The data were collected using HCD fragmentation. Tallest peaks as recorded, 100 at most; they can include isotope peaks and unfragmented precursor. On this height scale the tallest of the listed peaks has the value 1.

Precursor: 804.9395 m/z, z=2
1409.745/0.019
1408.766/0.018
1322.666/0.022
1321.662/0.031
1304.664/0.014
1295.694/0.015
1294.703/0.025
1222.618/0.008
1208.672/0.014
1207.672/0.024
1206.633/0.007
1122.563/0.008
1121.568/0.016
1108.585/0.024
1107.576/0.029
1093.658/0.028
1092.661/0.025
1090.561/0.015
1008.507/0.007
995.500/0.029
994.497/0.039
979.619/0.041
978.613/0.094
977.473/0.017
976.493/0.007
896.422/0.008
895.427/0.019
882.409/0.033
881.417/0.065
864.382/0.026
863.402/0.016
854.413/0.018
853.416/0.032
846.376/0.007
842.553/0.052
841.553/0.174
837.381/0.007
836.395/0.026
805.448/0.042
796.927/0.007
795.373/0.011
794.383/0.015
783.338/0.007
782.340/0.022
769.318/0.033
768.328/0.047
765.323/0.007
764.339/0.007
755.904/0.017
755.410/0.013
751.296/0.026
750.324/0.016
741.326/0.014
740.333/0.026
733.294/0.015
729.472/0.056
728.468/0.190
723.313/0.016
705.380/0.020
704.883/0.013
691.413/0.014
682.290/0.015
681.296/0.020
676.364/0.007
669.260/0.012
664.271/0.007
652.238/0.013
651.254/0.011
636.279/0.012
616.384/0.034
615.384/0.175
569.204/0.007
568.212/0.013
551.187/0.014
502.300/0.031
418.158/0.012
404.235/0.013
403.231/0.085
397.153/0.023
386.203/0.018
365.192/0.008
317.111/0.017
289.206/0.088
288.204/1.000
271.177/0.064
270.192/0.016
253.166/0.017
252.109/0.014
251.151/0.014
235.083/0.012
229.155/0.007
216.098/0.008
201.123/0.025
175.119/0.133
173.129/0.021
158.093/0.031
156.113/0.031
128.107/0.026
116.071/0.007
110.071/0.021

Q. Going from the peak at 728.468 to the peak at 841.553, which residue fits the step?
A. The spacing of 113.085 matches leucine or isoleucine (L/I), whose residue mass is 113.084.

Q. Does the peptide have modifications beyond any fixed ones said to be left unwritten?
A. Negative.

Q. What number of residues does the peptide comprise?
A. The peptide has 15 residues.

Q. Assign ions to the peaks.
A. 110.071 (imm(H)); 158.093 (y1-NH3); 173.129 (a2); 175.119 (y1); 201.123 (b2); 216.098 (internal-TGG); 251.151 (internal-HL); 252.109 (internal-NH); 270.192 (y2-H2O); 271.177 (y2-NH3); 288.204 (y2); 289.206 (y2 isotope); 317.111 (internal-SDN); 365.192 (internal-NHL); 386.203 (y3-NH3); 403.231 (y3); 404.235 (y3 isotope); 502.300 (y4); 615.384 (y5); 616.384 (y5 isotope); 676.364 (y12(2+)); 704.883 (y13(2+)); 705.380 (y13(2+) isotope); 728.468 (y6); 729.472 (y6 isotope); 740.333 (a8); 750.324 (b8-H2O); 751.296 (b8-NH3); 755.410 (y14(2+)); 768.328 (b8); 841.553 (y7); 842.553 (y7 isotope); 853.416 (a9); 854.413 (a9 isotope); 863.402 (b9-H2O); 864.382 (b9-NH3); 881.417 (b9); 976.493 (b10-H2O); 977.473 (b10-NH3); 978.613 (y8); 979.619 (y8 isotope); 994.497 (b10); 995.500 (b10 isotope); 1090.561 (b11-NH3); 1092.661 (y9); 1093.658 (y9 isotope); 1107.576 (b11); 1108.585 (b11 isotope); 1207.672 (y10); 1208.672 (y10 isotope); 1294.703 (y11); 1304.664 (b13-NH3); 1408.766 (y13)

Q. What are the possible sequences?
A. VTGGSDNHLILVDLR, 99%